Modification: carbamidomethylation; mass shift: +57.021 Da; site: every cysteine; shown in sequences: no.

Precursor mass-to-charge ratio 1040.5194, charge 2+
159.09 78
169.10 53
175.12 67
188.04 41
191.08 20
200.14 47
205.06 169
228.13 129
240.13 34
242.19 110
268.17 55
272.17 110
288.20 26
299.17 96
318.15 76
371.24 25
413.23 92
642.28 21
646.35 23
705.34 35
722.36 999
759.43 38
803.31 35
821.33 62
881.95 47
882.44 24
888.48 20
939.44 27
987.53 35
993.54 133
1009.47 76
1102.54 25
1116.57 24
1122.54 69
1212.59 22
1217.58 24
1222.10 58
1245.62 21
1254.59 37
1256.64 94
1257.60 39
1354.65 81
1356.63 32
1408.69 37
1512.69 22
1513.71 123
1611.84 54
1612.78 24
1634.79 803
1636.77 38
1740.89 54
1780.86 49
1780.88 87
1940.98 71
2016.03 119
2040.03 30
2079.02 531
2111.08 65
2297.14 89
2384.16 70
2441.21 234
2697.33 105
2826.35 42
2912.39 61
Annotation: 175.12 [y1] | 288.20 [y2] | 646.35 [y6] | 759.43 [y7] | 888.48 [y8] | 987.53 [y9] | 1116.57 [y10] | 1245.62 [y11] | 1408.69 [y12] | 1634.79 [y14] | 881.95 [y15^2] | 205.06 [b2] | 318.15 [b3]
Best hit: GM(ox)LKPEYEEVELGTAEIR
Posterior probability: 98%
PTMs: oxidation on M2; Formula: C90H146N22O32S; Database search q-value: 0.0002

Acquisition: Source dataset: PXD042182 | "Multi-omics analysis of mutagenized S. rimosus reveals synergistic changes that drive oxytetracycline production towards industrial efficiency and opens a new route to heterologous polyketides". The biological source of the sample is Streptomyces rimosus subsp. rimosus. Sample conditions: material: cells. The protease here was trypsin. The measurements were made on Q Exactive HF. Fragment m/z values are singly charged equivalents where a charge could be assigned, and as recorded otherwise.